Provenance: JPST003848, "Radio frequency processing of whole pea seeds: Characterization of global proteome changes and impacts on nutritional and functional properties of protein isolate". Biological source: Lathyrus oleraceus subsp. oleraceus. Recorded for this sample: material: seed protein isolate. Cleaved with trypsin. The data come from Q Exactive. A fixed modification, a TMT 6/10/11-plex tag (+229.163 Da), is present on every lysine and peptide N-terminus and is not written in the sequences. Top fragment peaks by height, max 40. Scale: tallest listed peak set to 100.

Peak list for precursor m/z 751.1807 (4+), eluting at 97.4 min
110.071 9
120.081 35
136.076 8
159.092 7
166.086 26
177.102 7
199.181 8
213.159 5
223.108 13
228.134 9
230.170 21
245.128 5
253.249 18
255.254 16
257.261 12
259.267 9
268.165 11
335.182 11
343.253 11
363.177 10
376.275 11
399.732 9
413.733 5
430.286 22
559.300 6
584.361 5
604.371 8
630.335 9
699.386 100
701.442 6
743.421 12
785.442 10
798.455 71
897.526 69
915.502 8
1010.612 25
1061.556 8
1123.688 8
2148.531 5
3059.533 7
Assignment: LSPGDVVIIPAGHPVAITASSNLNLLGF
ID confidence: very likely
Competing matches: none found
PTMs: only the fixed ones | Theoretical neutral mass: 3000.6851 Da | Explained intensity: 69% | Bonds covered: 10 of 27 | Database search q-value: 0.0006 | Source protein: Convicilin (cvc, Q9M3X6) | Residues the ladder does not order: P3-G4, P10-L26
Fragment ions:
110.071 9 immonium H
120.081 35 immonium F
136.076 8 ?
159.092 7 ?
166.086 26 y1
177.102 7 ?
199.181 8 ?
213.159 5 int VI
223.108 13 y2
228.134 9 int NL
230.170 21 whole tag
245.128 5 ?
253.249 18 ?
255.254 16 ?
257.261 12 ?
259.267 9 ?
268.165 11 int PVA
335.182 11 ?
343.253 11 b1
363.177 10 int PAGH
376.275 11 ?
399.732 9 ?
413.733 5 ?
430.286 22 b2
559.300 6 int PAGHPV
584.361 5 b4
604.371 8 ?
630.335 9 ?
699.386 100 b5
701.442 6 ?
743.421 12 ?
785.442 10 ?
798.455 71 b6
897.526 69 b7
915.502 8 ?
1010.612 25 b8
1061.556 8 ?
1123.688 8 b9
2148.531 5 ?
3059.533 7 ?